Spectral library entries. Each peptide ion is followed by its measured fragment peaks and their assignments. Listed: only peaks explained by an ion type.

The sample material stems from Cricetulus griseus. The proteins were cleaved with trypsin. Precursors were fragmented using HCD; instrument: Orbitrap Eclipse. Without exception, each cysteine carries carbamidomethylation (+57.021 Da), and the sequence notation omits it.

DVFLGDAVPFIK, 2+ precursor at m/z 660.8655
mz=120.081 | i=78 | annotation=immonium F
mz=129.102 | i=9 | annotation=y1-H2O+
mz=147.113 | i=9 | annotation=y1+
mz=171.113 | i=3 | annotation=int. LG
mz=187.108 | i=37 | annotation=a2+
mz=215.103 | i=51 | annotation=b2+
mz=233.165 | i=31 | annotation=int. FL-CO
mz=244.093 | i=4 | annotation=int. GDA
mz=245.129 | i=11 | annotation=int. PF
mz=260.197 | i=9 | annotation=y2+
mz=261.160 | i=11 | annotation=int. FL
mz=268.166 | i=11 | annotation=int. AVP
mz=286.140 | i=3 | annotation=int. LGD
mz=358.213 | i=9 | annotation=int. PFI
mz=362.171 | i=47 | annotation=b3+
mz=407.266 | i=4 | annotation=y3+
mz=433.209 | i=5 | annotation=int. FLGD
mz=475.255 | i=5 | annotation=b4+
mz=504.318 | i=84 | annotation=y4+
mz=603.387 | i=8 | annotation=y5+
mz=674.424 | i=12 | annotation=y6+
mz=718.340 | i=4 | annotation=b7+
mz=789.452 | i=10 | annotation=y7+
mz=846.473 | i=100 | annotation=y8+
mz=959.557 | i=37 | annotation=y9+
mz=1106.626 | i=15 | annotation=y10+
Est. probability: 99%

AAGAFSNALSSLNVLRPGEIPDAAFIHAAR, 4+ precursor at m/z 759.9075
mz=175.119 | i=17 | annotation=y1+
mz=200.103 | i=44 | annotation=b3+
mz=202.083 | i=15 | annotation=int. SN
mz=243.146 | i=25 | annotation=a4+
mz=271.141 | i=31 | annotation=b4+
mz=273.120 | i=24 | annotation=int. SNA
mz=284.125 | i=11 | annotation=int. PGE
mz=299.172 | i=13 | annotation=int. NAL
mz=315.167 | i=14 | annotation=int. SLN
mz=390.215 | i=15 | annotation=a5+
mz=418.209 | i=11 | annotation=b5+
mz=428.744 | i=15 | annotation=y8++
mz=454.253 | i=24 | annotation=y4+
mz=534.784 | i=59 | annotation=y10++
mz=567.337 | i=20 | annotation=y5+
mz=714.405 | i=24 | annotation=y6+
mz=732.886 | i=12 | annotation=y14++
mz=733.386 | i=13 | annotation=y14++ 13C
mz=745.406 | i=16 | annotation=y21+++
mz=745.742 | i=27 | annotation=y21+++ 13C
mz=783.103 | i=13 | annotation=y22+++
mz=783.436 | i=22 | annotation=y22+++ 13C
mz=785.443 | i=10 | annotation=y7+
mz=810.935 | i=15 | annotation=y15++
mz=856.480 | i=12 | annotation=y8+
mz=867.478 | i=25 | annotation=y16++
mz=917.012 | i=19 | annotation=y17++
mz=971.505 | i=13 | annotation=y9+
mz=974.033 | i=41 | annotation=y18++
mz=1030.575 | i=24 | annotation=y19++
mz=1068.560 | i=51 | annotation=y10+
mz=1074.092 | i=36 | annotation=y20++
mz=1117.608 | i=100 | annotation=y21++
mz=1174.150 | i=37 | annotation=y22++
mz=1464.768 | i=11 | annotation=y14+
Est. probability: 99%